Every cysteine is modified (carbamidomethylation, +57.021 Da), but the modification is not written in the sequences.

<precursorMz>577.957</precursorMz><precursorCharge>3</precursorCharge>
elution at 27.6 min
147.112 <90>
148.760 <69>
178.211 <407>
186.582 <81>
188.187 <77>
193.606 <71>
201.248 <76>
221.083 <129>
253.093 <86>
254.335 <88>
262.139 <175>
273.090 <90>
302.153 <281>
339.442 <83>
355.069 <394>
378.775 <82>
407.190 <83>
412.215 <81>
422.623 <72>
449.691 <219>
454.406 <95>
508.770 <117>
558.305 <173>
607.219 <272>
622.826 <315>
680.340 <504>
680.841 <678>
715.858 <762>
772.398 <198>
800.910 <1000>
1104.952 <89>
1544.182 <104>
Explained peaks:
mz,ion
508.770,y8²⁺
558.305,y9²⁺ +V
622.826,y10²⁺ +E
680.340,y11²⁺ +D
715.858,y12²⁺ +A
772.398,y13²⁺ +L
800.910,y14²⁺ +G
302.153,b3 +MGL
680.841,y11²⁺ isotope
Top candidate: MGLADEVATYHRVNR (99%)
Modifications: none
Formula: C73H118N24O23S
Calculated monoisotopic mass: 1730.8522 Da
Matched intensity: 57%
Backbone bonds with an ion: 7 of 14
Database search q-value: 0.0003
Source protein: Geranylgeranyl reductase (MSMEI_0998, I7G7T9)
Organism: Mycolicibacterium smegmatis
Residues the ladder does not order: A8-R15

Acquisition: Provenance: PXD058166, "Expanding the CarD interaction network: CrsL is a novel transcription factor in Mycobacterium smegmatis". The sample analysed here came from Mycolicibacterium smegmatis. Protein cleavage by trypsin. For these measurements the instrument was Orbitrap Fusion Lumos and fragmentation was done by HCD.